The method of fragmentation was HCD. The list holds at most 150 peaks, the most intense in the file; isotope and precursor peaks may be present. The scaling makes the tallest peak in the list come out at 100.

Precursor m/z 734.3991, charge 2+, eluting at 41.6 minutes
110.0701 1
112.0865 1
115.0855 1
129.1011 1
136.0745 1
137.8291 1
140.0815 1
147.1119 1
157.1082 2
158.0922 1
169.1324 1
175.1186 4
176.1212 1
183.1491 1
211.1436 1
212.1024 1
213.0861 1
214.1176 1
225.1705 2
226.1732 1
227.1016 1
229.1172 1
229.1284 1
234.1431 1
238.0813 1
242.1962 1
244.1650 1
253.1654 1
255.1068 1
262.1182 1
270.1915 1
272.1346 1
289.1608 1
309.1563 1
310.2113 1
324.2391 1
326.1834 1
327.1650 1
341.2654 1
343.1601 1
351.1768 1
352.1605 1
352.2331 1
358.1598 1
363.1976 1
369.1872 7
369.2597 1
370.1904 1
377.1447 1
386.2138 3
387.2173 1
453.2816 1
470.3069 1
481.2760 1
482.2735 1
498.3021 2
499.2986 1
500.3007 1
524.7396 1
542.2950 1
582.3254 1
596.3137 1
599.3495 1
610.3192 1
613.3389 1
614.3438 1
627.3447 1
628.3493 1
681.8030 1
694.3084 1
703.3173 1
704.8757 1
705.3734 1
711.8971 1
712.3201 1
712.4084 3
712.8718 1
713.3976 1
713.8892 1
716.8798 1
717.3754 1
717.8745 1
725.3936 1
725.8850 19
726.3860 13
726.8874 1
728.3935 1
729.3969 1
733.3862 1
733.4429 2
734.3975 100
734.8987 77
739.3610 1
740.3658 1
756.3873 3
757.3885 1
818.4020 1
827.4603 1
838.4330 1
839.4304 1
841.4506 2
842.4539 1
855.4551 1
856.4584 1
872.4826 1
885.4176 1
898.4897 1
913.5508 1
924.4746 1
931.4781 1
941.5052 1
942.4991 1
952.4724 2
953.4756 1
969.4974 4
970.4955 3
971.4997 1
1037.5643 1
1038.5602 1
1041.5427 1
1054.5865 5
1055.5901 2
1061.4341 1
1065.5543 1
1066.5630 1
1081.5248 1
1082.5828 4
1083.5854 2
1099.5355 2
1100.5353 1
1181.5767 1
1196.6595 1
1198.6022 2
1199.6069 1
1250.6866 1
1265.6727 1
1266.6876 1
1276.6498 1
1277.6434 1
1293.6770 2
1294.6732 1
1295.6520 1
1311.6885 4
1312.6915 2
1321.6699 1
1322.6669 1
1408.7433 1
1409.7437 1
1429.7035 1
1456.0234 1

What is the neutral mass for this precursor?
Mass (neutral) 1466.784 Da, computed as (m/z − 1.00728) × 2.

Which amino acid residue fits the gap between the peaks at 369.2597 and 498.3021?
The residue mass of glutamate (E) is 129.0426, which matches the gap of 129.0424.

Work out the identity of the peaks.
112.0865 R-NH3 immonium; 157.1082 y1-H2O; 158.0922 y1-NH3; 175.1186 y1; 176.1212 y1+i; 183.1491 internal-IP-CO; 211.1436 internal-IP; 212.1024 internal-PN; 214.1176 internal-VN; 229.1172 internal-VE; 242.1962 a2; 253.1654 b2-NH3; 270.1915 b2; 272.1346 y2-NH3; 289.1608 y2; 341.2654 a3; 343.1601 internal-EVN; 352.2331 b3-NH3; 358.1598 internal-VEE; 369.1872 y3-NH3; 369.2597 b3; 370.1904 y3-NH3+i; 386.2138 y3; 387.2173 y3+i; 470.3069 a4; 481.2760 b4-NH3; 482.2735 y4-NH3; 498.3021 b4; 499.2986 y4; 500.3007 y4+i; 596.3137 y5-NH3; 599.3495 a5; 610.3192 b5-NH3; 613.3389 y5; 614.3438 y5+i; 627.3447 b5; 628.3493 b5+i; 712.4084 y6; 725.3936 prec-H2O^2; 725.8850 prec-NH3^2; 726.3860 prec-NH3^2+i; 726.8874 prec-NH3^2+2i; 728.3935 a6; 729.3969 a6+i; 734.3975 prec^2; 734.8987 prec^2+i; 739.3610 b6-NH3; 740.3658 b6-NH3+i; 756.3873 b6; 757.3885 b6+i; 827.4603 a7; 838.4330 b7-NH3; 839.4304 b7-NH3+i; 841.4506 y7; 842.4539 y7+i; 855.4551 b7; 856.4584 b7+i; 941.5052 a8; 952.4724 b8-NH3; 953.4756 b8-NH3+i; 969.4974 b8; 970.4955 b8+i; 971.4997 b8+2i; 1054.5865 a9; 1055.5901 a9+i; 1065.5543 b9-NH3; 1066.5630 b9-NH3+i; 1081.5248 y9-H2O; 1082.5828 b9; 1083.5854 b9+i; 1099.5355 y9; 1100.5353 y9+i; 1181.5767 y10-NH3; 1198.6022 y10; 1199.6069 y10+i; 1276.6498 b11-NH3; 1277.6434 b11-NH3+i; 1293.6770 b11; 1294.6732 b11+i; 1311.6885 y11; 1312.6915 y11+i

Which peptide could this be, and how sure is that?
RLVEEEVNIPNR 0.99

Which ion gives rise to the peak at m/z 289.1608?
The signal at m/z 289.1608 is annotated y2: the last 2 residues (NR), charge 1+.

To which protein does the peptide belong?
Methionine adenosyltransferase 2 subunit beta (MAT2B, Q9NZL9), residues 18 to 29.